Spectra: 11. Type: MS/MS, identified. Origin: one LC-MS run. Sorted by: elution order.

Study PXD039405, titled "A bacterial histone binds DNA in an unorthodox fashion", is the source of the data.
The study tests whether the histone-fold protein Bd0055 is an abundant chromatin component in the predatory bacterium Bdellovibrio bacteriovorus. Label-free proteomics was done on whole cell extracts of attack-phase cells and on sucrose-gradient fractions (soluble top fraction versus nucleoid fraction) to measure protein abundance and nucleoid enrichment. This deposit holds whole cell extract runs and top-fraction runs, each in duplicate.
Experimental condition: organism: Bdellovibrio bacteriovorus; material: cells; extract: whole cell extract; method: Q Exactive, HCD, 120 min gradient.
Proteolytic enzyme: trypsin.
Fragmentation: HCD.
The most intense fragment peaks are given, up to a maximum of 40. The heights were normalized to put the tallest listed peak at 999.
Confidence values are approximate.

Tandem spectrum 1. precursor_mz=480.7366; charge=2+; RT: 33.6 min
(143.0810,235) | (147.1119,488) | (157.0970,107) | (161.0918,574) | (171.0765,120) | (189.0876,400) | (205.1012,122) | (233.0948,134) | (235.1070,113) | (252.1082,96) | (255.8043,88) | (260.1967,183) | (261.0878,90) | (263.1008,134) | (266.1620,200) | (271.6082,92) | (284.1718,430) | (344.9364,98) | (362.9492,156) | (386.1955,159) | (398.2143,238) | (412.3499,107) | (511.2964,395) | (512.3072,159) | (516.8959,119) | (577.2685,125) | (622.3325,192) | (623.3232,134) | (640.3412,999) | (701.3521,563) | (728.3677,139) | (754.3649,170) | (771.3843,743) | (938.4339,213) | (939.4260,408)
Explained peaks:
ion	m/z
y1 +K	147.11
y2 +H	284.17
y3 +N	398.21
y4 +I	511.30
y5 +E	640.34
y6 +M	771.38
y6++	386.20
b2 +ST	189.09
y2-H2O	266.16
y5-H2O	622.33
y5-NH3	623.32
y6-NH3	754.36
b2-H2O	171.08
a2	161.09
int TM-CO	205.10
int TM	233.09
int NH	252.11
Best hit: STMEINHK with an M+1 precursor
P(correct): 0.99
Competing matches: n/a
Mods: none
Observed mass: 959.459 Da (M+1 peak)

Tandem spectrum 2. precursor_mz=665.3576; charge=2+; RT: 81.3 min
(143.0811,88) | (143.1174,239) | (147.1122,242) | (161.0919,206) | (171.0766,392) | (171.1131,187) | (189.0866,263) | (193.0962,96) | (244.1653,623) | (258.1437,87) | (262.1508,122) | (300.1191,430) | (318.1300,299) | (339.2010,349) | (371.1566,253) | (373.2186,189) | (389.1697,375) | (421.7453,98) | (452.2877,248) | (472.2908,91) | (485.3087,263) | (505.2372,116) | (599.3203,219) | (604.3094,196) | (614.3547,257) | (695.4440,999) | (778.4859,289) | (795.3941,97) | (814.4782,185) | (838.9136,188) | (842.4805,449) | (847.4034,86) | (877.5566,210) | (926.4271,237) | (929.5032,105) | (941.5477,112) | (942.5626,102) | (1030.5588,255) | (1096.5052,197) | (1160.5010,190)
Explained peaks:
ion	m/z
y1 +K	147.11
y2 +P	244.17
y5 +GAL	485.31
y7 +PI	695.44
y8 +M[Oxidation]	842.48
y8++	421.75
y9 +V	941.55
b2 +ST	189.09
b3 +E	318.13
b4 +A	389.17
y8-CH4SO	778.49
b2-H2O	171.08
b3-H2O	300.12
b4-H2O	371.16
a2	161.09
int AV-CO	143.12
int AV	171.11
int PIGA	339.20
int PIGAL	452.29
Best hit: STEAVM[Oxidation]PIGALPK
P(correct): 0.99
Competing matches: n/a
Mods: oxidation on M6
Observed mass: 1328.701 Da

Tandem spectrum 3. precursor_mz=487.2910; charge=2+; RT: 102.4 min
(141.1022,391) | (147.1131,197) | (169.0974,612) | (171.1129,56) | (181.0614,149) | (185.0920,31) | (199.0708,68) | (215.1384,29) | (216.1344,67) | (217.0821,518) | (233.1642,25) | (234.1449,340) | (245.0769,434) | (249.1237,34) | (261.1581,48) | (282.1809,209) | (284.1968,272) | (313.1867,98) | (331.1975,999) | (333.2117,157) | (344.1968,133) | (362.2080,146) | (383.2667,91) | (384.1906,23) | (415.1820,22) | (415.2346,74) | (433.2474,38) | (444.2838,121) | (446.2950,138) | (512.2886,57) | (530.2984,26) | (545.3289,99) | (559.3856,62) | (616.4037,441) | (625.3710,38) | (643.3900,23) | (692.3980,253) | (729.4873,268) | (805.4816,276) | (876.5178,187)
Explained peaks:
ion	m/z
y1 +K	147.11
y2 +S	234.14
y3 +P	331.20
y4 +L	444.28
y5 +T	545.33
y6 +F	692.40
y7 +L	805.48
y8 +A	876.52
b2 +PA	169.10
b3 +L	282.18
b5 +FT	530.30
y2-H2O	216.13
y3-H2O	313.19
b5-H2O	512.29
b6-H2O	625.37
a2	141.10
int PS	185.09
int TL	215.14
int LF-CO	233.16
int FT	249.12
int LF	261.16
int LFT-H2O	344.20
int LFT	362.21
int ALFT	433.25
Best hit: PALFTLPSK
P(correct): 0.99
Competing matches: n/a
Mods: none
Observed mass: 972.567 Da

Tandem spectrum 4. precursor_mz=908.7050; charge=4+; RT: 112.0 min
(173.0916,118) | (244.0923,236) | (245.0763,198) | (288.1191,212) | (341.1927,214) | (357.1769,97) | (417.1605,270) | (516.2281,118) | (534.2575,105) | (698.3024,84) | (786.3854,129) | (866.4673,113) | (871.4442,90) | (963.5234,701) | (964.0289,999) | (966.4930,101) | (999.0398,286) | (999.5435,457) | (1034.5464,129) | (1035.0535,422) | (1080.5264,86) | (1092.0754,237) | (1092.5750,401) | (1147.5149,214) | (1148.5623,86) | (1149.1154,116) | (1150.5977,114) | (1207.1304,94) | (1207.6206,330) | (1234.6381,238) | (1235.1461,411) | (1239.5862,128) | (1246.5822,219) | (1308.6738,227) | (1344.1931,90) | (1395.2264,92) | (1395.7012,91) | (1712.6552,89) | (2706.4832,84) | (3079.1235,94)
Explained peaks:
ion	m/z
y3 +HGK	341.19
y10	1080.53
y18++	963.52
y19++ +A	999.04
y21++ +DA	1092.08
y24++ +GDL	1234.64
b2 +TA	173.09
b3 +D	288.12
b4 +E	417.16
b5 +V	516.23
b7-H2O	698.30
y18++ M+1	964.03
y19++ M+1	999.54
y21++ M+1	1092.58
y24++ M+1	1235.15
Best hit: TADEVAEQTAFGDLDAAPVTRPPVVTVMGHVDHGK with an M+1 precursor
P(correct): 0.90
Competing matches: n/a
Mods: none
Observed mass: 3630.791 Da (M+1 peak)

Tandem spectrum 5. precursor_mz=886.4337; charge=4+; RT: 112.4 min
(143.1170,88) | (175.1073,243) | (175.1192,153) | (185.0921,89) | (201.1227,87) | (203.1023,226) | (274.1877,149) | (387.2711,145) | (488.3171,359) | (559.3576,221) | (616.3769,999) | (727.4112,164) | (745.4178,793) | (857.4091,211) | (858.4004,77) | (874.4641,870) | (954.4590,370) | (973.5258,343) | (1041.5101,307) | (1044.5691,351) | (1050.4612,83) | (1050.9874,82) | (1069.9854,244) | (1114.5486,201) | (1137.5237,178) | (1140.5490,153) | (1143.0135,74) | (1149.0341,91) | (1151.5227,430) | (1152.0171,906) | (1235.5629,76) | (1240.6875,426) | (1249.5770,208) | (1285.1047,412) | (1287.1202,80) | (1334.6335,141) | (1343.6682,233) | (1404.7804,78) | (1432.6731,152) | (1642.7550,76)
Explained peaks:
ion	m/z
y1 +R	175.12
y2 +V	274.19
y3 +I	387.27
y4 +T	488.32
y5 +A	559.36
y6 +G	616.38
y7 +E	745.42
y8 +E	874.46
y9 +V	973.53
y10 +A	1044.57
y12 +PV	1240.69
b2 +TT	203.10
b8	857.41
b9 +P	954.46
b20++	1069.99
b21++ +Y	1151.52
b23++ +PV	1249.58
b24++ +A	1285.10
b25++ +V	1334.63
y7-H2O	727.41
b2-H2O	185.09
b21-NH3++	1143.01
a2	175.11
int TV	201.12
b21++ M+1	1152.02
Best hit: TTTDTTVHPLNELSMGTSHDYPVAVEEGATIVR with an M+1 precursor
P(correct): 0.90
Competing matches: n/a
Mods: none
Observed mass: 3541.706 Da (M+1 peak)

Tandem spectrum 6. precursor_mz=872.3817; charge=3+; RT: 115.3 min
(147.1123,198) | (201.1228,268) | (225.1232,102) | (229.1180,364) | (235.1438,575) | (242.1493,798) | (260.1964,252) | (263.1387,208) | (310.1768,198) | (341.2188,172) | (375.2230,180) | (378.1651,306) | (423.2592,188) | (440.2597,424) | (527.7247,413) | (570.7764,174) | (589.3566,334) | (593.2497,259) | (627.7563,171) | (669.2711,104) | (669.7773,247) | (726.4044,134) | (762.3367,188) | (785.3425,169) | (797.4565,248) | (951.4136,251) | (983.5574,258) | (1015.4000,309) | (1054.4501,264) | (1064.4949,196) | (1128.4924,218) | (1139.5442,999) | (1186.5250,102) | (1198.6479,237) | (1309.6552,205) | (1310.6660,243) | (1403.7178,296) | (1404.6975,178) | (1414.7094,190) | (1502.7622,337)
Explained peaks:
ion	m/z
y1 +K	147.11
y6	785.34
y8 +DD	1015.40
y9 +I	1128.49
b7	762.34
b9 +YE	1054.45
b9++	527.72
b10++ +M	593.25
y9-CH4SO	1064.49
b11-H2O++	627.76
Best hit: DAGIHHMYEMSTLIDDTM[Oxidation]FNEK with an M+1 precursor
P(correct): 0.90
Competing matches: n/a
Mods: oxidation on M18
Observed mass: 2614.123 Da (M+1 peak)

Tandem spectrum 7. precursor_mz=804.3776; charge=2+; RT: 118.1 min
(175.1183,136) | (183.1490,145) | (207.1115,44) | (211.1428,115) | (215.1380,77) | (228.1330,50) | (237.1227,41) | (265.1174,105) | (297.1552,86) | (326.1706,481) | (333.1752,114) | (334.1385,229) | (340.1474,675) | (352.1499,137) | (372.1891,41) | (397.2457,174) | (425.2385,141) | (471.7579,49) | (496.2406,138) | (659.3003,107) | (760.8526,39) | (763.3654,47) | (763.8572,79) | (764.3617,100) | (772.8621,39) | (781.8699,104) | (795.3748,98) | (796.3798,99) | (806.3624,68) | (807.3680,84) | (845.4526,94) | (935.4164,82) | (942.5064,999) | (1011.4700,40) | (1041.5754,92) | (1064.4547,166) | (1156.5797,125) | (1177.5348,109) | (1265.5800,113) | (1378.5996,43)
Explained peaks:
ion	m/z
y3 +GEK	333.18
y4 +Y	496.24
y5 +Y	659.30
y6 +F	806.36
y7 +E	935.42
y8 +E	1064.45
y9 +L	1177.53
y11 +NS	1378.60
b3 +GGI	228.13
y6 M+1	807.37
Best hit: GGINSLEEFYYGEK with an M+2 precursor
P(correct): 0.99
Competing matches: n/a
Mods: none
Observed mass: 1606.741 Da (M+2 peak)

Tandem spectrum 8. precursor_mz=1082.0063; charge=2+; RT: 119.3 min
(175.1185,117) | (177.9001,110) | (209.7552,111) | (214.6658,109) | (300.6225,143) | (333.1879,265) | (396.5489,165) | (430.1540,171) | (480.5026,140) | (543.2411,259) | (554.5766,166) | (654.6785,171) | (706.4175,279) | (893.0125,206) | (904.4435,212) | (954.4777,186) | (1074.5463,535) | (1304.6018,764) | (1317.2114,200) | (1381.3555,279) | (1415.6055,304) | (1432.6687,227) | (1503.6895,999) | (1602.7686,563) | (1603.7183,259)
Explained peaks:
ion	m/z
y1 +R	175.12
y3 +AS	333.19
y8	904.44
y10 +GI	1074.55
y12 +N[Deamidated]D	1304.60
y13 +Q	1432.67
y14 +A	1503.69
y15 +V	1602.77
y13-NH3	1415.61
b5-H2O	430.15
b6-H2O	543.24
Best hit: DSGTSIVAQN[Deamidated]DGIVEEVDASR
P(correct): 0.85
Competing matches: n/a
Mods: deamidation on N10
Observed mass: 2161.998 Da

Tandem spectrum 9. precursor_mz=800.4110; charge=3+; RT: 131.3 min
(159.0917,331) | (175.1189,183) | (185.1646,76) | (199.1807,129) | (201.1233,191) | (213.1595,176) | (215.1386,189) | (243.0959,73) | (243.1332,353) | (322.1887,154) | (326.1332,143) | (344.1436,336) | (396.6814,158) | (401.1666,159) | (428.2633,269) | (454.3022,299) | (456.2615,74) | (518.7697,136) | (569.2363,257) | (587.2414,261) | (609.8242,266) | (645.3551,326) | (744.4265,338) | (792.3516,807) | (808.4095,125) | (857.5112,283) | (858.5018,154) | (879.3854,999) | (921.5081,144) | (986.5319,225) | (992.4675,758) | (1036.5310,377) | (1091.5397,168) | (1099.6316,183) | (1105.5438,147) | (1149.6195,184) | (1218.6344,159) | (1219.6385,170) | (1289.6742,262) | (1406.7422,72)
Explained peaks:
ion	m/z
y1 +R	175.12
y2 +F	322.19
y6	792.35
y6++	396.68
y7 +S	879.39
y8 +L	992.47
y9 +V	1091.54
b8	921.51
b9 +D	1036.53
b9++	518.77
b10 +L	1149.62
b13 +SAV	1406.74
b11-H2O	1218.63
b11-H2O++	609.82
b12-H2O	1289.67
a2	199.18
int VL-CO	185.16
int SI	201.12
int VL	213.16
b11-H2O M+1	1219.64
Best hit: LILDHESIDLSAVLSPEDEFR with an M+1 precursor
P(correct): 0.99
Competing matches: n/a
Mods: none
Observed mass: 2398.211 Da (M+1 peak)

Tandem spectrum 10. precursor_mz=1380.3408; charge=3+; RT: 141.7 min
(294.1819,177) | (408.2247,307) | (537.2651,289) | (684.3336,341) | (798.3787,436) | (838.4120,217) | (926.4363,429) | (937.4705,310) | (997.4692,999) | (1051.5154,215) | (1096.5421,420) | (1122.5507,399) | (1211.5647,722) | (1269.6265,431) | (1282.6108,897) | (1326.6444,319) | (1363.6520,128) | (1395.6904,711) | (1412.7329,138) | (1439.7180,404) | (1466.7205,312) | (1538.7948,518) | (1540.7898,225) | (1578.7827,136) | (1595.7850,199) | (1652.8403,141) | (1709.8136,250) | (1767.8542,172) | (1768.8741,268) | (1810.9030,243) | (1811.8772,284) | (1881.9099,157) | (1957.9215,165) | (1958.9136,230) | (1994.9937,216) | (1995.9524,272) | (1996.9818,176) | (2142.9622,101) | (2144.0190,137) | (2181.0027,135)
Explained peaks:
ion	m/z
y2 +FK	294.18
y3 +N	408.22
y4 +E	537.27
y5 +F	684.33
y6 +N	798.38
y7 +Q	926.44
y8 +A	997.47
y9 +V	1096.54
y10 +D	1211.56
y11 +A	1282.61
y12 +L	1395.69
y13 +A	1466.72
y15 +DQ	1709.81
y17 +FT	1957.92
b8	838.41
b9 +V	937.47
b10 +N	1051.52
b11 +A	1122.55
b12 +F	1269.63
b13 +G	1326.64
b14 +L	1439.72
b15 +V	1538.79
b16 +N	1652.84
b17 +D	1767.85
b19 +GG	1881.91
b20 +I	1994.99
b38++	1995.95
y17 M+1	1958.91
Best hit: LSNESGLHVNAFGLVNDGGIGQFTDQALADVAQNFENFK with an M+2 precursor
P(correct): 0.98
Competing matches: n/a
Mods: none
Observed mass: 4138.001 Da (M+2 peak)

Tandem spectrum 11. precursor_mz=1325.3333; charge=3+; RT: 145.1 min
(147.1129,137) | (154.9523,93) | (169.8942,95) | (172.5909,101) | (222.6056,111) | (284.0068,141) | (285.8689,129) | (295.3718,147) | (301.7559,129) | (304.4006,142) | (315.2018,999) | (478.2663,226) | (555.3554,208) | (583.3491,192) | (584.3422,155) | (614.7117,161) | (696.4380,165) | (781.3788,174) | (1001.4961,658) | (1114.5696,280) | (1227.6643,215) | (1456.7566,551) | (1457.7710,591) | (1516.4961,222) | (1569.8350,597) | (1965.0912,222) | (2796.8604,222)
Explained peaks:
ion	m/z
y1 +K	147.11
y3 +PA	315.20
y4 +Y	478.27
y9	1001.50
y10 +I	1114.57
y11 +L	1227.66
y14 +GTA	1456.76
y15 +L	1569.84
b6	583.35
b7 +I	696.44
y14 M+1	1457.77
Best hit: EAGVLLIEDGAQC[Carbamidomethyl]FGTEIDGQSILGTALISTTSFYPAK with an M+1 precursor
P(correct): 0.90
Competing matches: n/a
Mods: carbamidomethylation on C13
Observed mass: 3972.978 Da (M+1 peak)